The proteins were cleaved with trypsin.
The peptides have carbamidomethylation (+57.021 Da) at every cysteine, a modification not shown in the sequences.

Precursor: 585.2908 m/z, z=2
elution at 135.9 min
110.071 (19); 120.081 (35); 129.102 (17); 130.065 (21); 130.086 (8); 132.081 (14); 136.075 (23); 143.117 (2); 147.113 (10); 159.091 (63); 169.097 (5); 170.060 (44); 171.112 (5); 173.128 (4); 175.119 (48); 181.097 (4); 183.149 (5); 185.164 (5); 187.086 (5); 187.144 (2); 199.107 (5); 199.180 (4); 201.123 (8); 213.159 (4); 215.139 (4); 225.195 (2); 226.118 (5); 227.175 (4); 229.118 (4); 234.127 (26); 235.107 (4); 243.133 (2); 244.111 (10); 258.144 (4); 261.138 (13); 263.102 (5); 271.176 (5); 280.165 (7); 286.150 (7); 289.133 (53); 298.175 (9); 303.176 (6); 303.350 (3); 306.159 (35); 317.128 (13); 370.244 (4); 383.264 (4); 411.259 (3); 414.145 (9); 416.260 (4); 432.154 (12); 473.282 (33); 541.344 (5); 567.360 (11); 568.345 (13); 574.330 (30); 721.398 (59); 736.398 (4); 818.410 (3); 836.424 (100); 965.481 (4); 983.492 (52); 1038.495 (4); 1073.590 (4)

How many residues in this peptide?
9 residues long.

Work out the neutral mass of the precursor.
1168.567 Da, from (m/z − 1.00728) × 2.

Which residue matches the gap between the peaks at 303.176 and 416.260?
It works out to 113.084, which fits leucine or isoleucine (L/I) (residue mass 113.084).

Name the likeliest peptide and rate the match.
WFDFTGLQR
Posterior probability: 99%
Alternative assignments: none

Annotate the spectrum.
175.119 (y(1)+), 303.176 (y(2)+), 416.260 (y(3)+), 473.282 (y(4)+), 574.330 (y(5)+), 721.398 (y(6)+), 836.424 (y(7)+), 983.492 (y(8)+), 286.150 (y(2)-NH3+), 818.410 (y(7)-H2O+), 965.481 (y(8)-H2O+), 306.159 (a(2)+), 143.117 (internal GL-CO), 171.112 (internal GL), 235.107 (internal FD-CO), 263.102 (internal FD), 120.081 (immonium F), 159.091 (immonium W)